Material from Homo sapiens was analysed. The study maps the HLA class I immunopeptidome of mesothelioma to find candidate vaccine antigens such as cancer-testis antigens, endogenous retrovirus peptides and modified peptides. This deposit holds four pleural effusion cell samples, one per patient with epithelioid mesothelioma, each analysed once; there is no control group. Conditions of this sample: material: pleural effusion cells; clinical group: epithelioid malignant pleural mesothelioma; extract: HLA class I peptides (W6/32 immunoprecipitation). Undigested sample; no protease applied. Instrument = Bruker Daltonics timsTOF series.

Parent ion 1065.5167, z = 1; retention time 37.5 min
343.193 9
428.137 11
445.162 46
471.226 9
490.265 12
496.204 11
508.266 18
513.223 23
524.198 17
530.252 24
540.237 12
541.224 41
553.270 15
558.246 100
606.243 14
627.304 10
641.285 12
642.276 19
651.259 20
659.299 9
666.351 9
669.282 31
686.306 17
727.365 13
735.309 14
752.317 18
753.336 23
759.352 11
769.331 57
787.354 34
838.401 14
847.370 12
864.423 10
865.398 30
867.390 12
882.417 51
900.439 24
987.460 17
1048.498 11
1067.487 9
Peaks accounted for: 508.266 y4, 445.162 b4, 558.246 b5, 686.306 b6, 787.354 b7, 900.439 b8, 490.265 y4-H2O, 428.137 b4-NH3, 540.237 b5-H2O, 541.224 b5-NH3, 669.282 b6-NH3, 769.331 b7-H2O, 882.417 b8-H2O, 530.252 a5, 759.352 a7, 1048.498 p-NH3, 343.193 int IQT
Call: SENNIQTIF (very high)
Modifications: none
Elemental formula: C46H72N12O17
Theoretical neutral mass: 1064.5138 Da
Share of listed intensity explained: 60%
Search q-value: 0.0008
Organism: Homo sapiens